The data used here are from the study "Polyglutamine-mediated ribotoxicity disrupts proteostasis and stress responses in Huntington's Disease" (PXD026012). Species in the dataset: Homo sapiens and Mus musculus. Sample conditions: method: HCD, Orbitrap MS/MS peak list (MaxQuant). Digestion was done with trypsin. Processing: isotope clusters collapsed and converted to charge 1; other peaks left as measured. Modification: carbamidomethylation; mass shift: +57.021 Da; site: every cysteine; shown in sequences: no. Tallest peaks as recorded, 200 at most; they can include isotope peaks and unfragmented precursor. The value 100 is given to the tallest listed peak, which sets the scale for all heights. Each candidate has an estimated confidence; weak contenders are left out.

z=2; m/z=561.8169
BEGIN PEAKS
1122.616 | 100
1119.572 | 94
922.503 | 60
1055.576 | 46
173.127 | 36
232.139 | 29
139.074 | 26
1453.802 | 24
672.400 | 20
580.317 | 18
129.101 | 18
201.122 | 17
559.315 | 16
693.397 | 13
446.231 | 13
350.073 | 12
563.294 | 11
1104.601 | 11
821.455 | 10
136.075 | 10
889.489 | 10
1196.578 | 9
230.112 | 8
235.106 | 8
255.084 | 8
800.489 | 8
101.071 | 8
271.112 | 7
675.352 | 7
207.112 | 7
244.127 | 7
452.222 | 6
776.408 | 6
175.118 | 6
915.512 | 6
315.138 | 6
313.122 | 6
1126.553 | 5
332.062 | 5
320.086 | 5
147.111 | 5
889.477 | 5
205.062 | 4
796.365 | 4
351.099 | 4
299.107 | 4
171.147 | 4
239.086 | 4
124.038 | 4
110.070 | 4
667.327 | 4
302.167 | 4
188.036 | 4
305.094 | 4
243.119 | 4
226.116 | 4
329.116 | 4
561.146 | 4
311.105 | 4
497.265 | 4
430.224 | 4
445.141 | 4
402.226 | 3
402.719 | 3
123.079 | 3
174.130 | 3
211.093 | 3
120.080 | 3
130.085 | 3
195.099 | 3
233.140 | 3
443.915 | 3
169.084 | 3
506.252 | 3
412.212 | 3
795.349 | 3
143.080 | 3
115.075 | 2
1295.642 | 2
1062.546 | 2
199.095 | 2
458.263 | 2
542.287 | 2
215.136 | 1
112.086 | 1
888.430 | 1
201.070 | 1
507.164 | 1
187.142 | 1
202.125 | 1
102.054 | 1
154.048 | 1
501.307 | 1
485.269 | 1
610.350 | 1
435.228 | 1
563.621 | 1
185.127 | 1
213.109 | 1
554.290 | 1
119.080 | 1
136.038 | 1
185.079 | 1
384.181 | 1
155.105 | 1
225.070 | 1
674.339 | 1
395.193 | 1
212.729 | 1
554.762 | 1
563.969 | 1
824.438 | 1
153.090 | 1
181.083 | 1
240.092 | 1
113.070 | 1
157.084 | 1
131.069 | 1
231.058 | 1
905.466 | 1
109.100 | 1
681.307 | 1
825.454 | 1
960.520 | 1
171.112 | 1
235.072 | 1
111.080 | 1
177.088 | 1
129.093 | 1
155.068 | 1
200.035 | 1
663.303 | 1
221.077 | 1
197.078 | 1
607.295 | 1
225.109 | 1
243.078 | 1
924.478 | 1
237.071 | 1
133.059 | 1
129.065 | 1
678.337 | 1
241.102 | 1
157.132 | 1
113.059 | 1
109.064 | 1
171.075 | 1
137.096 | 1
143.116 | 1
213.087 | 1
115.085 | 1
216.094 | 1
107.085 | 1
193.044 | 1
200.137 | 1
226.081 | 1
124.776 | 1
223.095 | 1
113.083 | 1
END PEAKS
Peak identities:
1122.616,parent
922.503,y7
173.127,a2
580.317,y4
201.122,b2
693.397,y5
821.455,y6
136.075,imm. Y
101.071,imm. Q
452.222,y3
175.118,y1
302.167,b3
430.224,b4
402.719,y6-NH3 2+
174.130,a2 13C
412.212,b4-H2O
112.086,imm. R-NH3
202.125,b2 13C
905.466,y7-NH3
Putative peptide: SITQIKYNR, probability 99%
Formula: C49H83N15O15
Monoisotopic mass: 1121.6193 Da
Precursor error: -0.1 ppm
Share of listed intensity explained: 32%
Measured neutral mass: 1121.619 Da
Order not fixed by the main ion series: S1-I2, Y7-N8